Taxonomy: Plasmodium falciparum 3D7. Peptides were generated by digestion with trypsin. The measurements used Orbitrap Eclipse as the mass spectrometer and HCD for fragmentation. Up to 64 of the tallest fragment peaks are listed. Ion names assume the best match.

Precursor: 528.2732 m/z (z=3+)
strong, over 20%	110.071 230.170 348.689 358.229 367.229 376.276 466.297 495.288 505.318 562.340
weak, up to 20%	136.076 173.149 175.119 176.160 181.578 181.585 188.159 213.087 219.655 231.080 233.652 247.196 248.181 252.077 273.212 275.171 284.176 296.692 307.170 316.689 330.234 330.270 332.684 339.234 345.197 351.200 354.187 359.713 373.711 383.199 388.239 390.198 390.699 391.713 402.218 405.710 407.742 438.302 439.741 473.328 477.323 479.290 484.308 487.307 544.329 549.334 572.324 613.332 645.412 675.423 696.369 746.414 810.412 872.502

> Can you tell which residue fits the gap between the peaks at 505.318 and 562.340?
Gap of 57.022 observed, consistent with residue mass 57.021 for glycine (G).

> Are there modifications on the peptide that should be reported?
Modified: yes (a TMT 6/10/11-plex tag on the N-terminus, oxidation on M3, phosphorylation on T4 and a TMT 6/10/11-plex tag on K9).

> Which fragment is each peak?
m/z 376.276: y1
m/z 505.318: y2
m/z 562.340: y3
m/z 675.423: y4
m/z 367.229: b1
m/z 466.297: b2
m/z 233.652: b2++
m/z 613.332: b3
m/z 307.170: b3++
m/z 487.307: y2-H2O
m/z 544.329: y3-H2O
m/z 872.502: y6-H3PO4
m/z 549.334: b3-CH4SO
m/z 696.369: b4-H3PO4
m/z 348.689: b4-H3PO4++
m/z 810.412: b5-H3PO4
m/z 405.710: b5-H3PO4++
m/z 339.234: a1
m/z 438.302: a2
m/z 110.071: Imm-H
m/z 230.170: intact tag

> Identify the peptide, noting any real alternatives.
(+229.16)-HVM(+15.99)T(+79.97)NLGEK(+229.16) - 0.99